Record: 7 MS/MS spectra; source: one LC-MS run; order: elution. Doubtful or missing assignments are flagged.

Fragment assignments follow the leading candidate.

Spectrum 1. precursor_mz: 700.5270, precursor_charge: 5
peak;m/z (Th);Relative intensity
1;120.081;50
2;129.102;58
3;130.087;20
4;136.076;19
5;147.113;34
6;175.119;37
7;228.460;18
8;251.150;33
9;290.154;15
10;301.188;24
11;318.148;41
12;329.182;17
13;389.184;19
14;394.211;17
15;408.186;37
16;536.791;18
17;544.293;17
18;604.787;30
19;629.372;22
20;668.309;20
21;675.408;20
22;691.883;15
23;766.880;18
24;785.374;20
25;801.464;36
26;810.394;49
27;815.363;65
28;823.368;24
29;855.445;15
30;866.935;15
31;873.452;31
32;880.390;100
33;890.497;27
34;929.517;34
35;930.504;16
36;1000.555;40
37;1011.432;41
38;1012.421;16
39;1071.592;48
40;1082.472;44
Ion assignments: 129.102 = y1-H2O, 810.394 = y15^2, 147.113 = y1, 130.087 = y1-NH3, 766.880 = y14^2, 544.293 = y9^2, 329.182 = y3-NH3, 866.935 = y16^2
Best hit: M[Oxidation]EHVQKCLT[Dehydrated]GESNCHALSGSTAELREDLDQAK
P(correct): 10%
Could also be: M[Oxidation]EHVQKCLTGES[Dehydrated]NCHALSGSTAELREDLDQAK (10%); M[Oxidation]E[Dehydrated]HVQKCLTGESNCHALSGSTAELREDLDQAK (10%); M[Oxidation]EHVQKCLTGE[Dehydrated]SNCHALSGSTAELREDLDQAK (10%)
The doubt is over which residue is modified.

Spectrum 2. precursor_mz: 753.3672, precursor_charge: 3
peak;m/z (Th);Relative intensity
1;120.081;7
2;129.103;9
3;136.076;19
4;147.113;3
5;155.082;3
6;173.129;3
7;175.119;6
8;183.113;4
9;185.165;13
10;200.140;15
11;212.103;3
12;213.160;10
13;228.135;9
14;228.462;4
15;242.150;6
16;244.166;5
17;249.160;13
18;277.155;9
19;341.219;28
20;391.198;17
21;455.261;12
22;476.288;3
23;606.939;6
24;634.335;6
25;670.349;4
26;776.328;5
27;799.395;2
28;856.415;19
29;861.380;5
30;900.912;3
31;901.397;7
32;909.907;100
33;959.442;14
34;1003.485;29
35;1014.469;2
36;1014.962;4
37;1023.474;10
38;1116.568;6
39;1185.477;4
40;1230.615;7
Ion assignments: 909.907 = y18^2, 341.219 = b3, 200.140 = internal QV-CO, 959.442 = y19^2, 185.165 = a2, 213.160 = b2, 1023.474 = y20^2, 228.135 = internal QV, 901.397 = y18-NH3^2, 175.119 = y1, 242.150 = internal LQ, 776.328 = y15^2, 861.380 = y17^2, 1014.962 = y20-NH3^2, 155.082 = internal PG
Best hit: VLQVPGLAQGGCCREDAM[Oxidation]VAS[Dehydrated]R
P(correct): 15%
Could also be: VLQVPGLAQGGCCRED[Dehydrated]AM[Oxidation]VASR (15%); VLQVPGLAQGGCCRE[Dehydrated]DAM[Oxidation]VASR (10%)
The doubt is over which residue is modified.

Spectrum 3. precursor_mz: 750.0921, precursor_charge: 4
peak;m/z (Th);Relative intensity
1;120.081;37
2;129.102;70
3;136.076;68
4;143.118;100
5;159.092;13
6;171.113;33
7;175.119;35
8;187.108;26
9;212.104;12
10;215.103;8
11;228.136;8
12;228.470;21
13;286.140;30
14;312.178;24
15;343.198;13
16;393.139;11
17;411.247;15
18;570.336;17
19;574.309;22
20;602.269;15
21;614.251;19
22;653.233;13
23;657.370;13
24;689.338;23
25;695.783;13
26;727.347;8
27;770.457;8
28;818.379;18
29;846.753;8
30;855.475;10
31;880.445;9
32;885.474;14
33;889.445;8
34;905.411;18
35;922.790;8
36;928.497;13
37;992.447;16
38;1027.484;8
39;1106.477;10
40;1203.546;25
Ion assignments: 143.118 = a2, 136.076 = imm(Y), 120.081 = imm(F), 175.119 = y1, 171.113 = b2, 286.140 = b3, 187.108 = internal DV-CO, 1203.546 = y10, 312.178 = y2, 689.338 = y5, 574.309 = y4, 818.379 = y6, 905.411 = y7, 992.447 = y8, 411.247 = y3, 602.269 = y10^2, 653.233 = b6, 212.104 = internal PN, 393.139 = internal NYD, 1106.477 = y9, 228.136 = internal IN, 215.103 = internal DV
Best hit: GLDVEDVKFVINYDYPNSSEDYVHR with an aluminium ion in place of three protons (+23.958 Da); the site is not settled
P(correct): 90%
Source protein: Probable ATP-dependent RNA helicase DDX17 (DDX17, Q92841)
Organism: Homo sapiens

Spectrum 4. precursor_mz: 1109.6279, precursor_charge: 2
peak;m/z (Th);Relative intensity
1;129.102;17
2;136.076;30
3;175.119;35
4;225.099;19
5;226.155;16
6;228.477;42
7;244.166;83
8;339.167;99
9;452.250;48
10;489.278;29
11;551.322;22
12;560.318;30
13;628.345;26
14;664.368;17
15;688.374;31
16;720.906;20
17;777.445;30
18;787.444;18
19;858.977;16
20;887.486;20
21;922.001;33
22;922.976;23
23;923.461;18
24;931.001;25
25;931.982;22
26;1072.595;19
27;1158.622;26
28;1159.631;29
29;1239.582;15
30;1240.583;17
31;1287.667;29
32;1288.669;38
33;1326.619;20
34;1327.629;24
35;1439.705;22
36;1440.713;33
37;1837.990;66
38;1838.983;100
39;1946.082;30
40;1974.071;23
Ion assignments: 244.166 = y2, 922.001 = b18-H2O^2, 1946.082 = a19, 777.445 = y7, 136.076 = imm(Y), 931.001 = b18^2, 1974.071 = b19, 887.486 = b17^2, 720.906 = b14^2, 225.099 = b2, 664.368 = b7, 129.102 = y1-H2O, 226.155 = y2-H2O, 858.977 = b16^2
Best hit: SHGVLGLYRGLSSLLYGSIPK selected as M+1
P(correct): 85%
Source protein: Tricarboxylate transport protein, mitochondrial (SLC25A1, P53007)
Organism: Homo sapiens

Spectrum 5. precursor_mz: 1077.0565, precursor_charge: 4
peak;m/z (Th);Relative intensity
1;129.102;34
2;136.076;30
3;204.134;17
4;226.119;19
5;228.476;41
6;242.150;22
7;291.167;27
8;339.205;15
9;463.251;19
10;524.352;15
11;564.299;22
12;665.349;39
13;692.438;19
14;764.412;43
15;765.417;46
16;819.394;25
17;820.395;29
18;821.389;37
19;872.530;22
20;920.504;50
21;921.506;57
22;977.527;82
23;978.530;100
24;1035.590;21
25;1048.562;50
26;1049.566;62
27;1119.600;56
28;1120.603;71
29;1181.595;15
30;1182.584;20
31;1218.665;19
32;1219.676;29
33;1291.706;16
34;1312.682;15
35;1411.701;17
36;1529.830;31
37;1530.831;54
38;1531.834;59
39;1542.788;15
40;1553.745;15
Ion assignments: 136.076 = imm(Y), 872.530 = y8, 1035.590 = y9, 1312.682 = y11, 1553.745 = b28^2, 1181.595 = y10-NH3, 1542.788 = y13
Best hit: VTNLLMLKGKNQAFIEMNTEEAANTMVNYYTSVTPVLR selected as M+1
P(correct): 50%

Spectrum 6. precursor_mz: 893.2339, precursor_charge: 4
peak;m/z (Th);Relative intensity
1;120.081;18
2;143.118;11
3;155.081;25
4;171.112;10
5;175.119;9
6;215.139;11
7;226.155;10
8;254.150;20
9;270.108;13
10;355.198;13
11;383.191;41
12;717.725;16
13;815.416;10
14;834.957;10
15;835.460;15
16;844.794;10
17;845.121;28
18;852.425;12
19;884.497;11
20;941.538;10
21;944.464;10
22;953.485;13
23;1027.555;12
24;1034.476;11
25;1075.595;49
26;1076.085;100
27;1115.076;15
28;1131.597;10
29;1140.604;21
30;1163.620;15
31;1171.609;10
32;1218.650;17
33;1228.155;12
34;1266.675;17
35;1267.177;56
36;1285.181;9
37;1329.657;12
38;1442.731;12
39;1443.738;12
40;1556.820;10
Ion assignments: 1115.076 = y19^2, 1443.738 = y12+i, 1228.155 = y21^2, 1442.731 = y12, 143.118 = a2, 171.112 = b2, 1171.609 = y20^2
Best hit: AVESITSLEAIIIPYRVDVGNPEESLEMPLRK selected as M+1
P(correct): 60%

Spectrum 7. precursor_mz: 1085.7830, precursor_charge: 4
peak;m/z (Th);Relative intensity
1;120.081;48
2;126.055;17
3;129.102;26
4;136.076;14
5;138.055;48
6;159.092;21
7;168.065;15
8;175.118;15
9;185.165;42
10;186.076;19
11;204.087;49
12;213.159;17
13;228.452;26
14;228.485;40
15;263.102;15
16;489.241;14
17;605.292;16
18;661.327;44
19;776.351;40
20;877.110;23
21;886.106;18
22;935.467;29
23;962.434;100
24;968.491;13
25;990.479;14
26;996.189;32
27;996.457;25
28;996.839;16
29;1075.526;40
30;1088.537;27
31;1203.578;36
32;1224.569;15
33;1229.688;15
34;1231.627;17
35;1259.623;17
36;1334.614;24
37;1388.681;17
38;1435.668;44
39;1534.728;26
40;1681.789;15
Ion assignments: 962.434 = y8, 120.081 = imm(F), 661.327 = y6, 1435.668 = y12, 1075.526 = y9, 776.351 = y7, 1203.578 = y10, 1534.728 = y13, 1334.614 = y11, 159.092 = imm(W), 886.106 = b23^3, 1388.681 = b12, 1231.627 = b21^2, 1259.623 = b11, 605.292 = b5, 175.118 = y1, 1681.789 = y14, 263.102 = b2, 489.241 = y4, 990.479 = b8
Best hit: FDTQLFHTIGVEFLNKDLEVDGHFVTMQIWDTAGQER selected as M+3
P(correct): 90%
Source protein: Ras-related protein Rab-9A (RAB9A, P51151)
Organism: Homo sapiens

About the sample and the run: The sample analysed here came from Homo sapiens. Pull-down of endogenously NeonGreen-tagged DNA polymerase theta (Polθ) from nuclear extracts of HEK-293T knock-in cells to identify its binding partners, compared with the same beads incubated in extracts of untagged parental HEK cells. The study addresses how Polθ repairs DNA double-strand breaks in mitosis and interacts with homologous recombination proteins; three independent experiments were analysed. Nuclear extracts (5 mg) immunoprecipitated with mNeonGreen-Trap magnetic agarose beads, on-bead trypsin/LysC digestion, C18 StageTip desalting; label-free nanoLC-MS/MS on Orbitrap Exploris 480. The sample: strain: HEK-293T; material: nuclear extract; extract: mNeonGreen-Trap immunoprecipitation. Proteolysis: trypsin. Which instrument and fragmentation? Orbitrap Exploris 480 and HCD.